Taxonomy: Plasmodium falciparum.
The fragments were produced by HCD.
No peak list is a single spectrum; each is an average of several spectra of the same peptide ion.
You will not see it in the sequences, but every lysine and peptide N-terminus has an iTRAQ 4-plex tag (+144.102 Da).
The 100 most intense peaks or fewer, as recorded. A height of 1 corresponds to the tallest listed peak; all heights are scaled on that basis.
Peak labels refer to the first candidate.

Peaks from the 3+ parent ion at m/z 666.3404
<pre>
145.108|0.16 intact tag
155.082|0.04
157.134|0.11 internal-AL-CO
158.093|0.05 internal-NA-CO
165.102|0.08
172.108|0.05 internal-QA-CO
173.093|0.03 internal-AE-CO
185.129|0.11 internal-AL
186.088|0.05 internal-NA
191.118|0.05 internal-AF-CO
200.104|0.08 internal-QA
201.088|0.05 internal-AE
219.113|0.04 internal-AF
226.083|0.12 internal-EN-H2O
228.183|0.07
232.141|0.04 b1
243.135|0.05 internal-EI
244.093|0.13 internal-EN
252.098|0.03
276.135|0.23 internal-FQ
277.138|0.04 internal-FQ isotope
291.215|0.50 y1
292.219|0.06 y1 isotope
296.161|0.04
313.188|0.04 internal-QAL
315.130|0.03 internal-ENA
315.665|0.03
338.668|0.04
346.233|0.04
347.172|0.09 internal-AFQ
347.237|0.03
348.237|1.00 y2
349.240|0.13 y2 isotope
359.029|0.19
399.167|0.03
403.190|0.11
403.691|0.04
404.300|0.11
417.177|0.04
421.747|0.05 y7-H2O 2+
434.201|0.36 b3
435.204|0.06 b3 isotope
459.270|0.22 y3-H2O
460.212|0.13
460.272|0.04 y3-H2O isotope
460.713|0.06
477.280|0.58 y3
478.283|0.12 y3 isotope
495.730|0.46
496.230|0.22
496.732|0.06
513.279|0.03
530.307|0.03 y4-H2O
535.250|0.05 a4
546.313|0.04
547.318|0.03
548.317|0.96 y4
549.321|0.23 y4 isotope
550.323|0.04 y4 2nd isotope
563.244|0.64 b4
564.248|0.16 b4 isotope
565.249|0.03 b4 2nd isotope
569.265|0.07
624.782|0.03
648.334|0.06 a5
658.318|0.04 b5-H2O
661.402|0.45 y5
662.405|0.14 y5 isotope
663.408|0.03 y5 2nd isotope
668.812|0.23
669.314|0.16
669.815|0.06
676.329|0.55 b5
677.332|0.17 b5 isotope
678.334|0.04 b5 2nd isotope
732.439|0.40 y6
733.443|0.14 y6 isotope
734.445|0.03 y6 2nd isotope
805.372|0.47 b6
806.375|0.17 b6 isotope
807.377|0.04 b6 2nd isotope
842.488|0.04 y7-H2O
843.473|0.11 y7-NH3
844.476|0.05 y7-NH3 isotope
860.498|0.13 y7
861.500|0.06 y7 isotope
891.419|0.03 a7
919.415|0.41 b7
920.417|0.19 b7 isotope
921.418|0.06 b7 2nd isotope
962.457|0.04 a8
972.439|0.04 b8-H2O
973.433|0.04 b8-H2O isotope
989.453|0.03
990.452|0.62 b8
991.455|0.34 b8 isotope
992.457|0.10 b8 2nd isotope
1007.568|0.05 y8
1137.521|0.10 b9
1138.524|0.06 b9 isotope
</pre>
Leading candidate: SSDEIENAFQALAEGK (prob. 0.99)
PTMs: only the fixed ones
Molecular formula: C80[13C]6H137N21[15N]2O31
Monoisotopic mass: 1995.9993 Da
Explained intensity: 83%
Cleavages seen: 14 of 15
Order taken from the database: S2-D3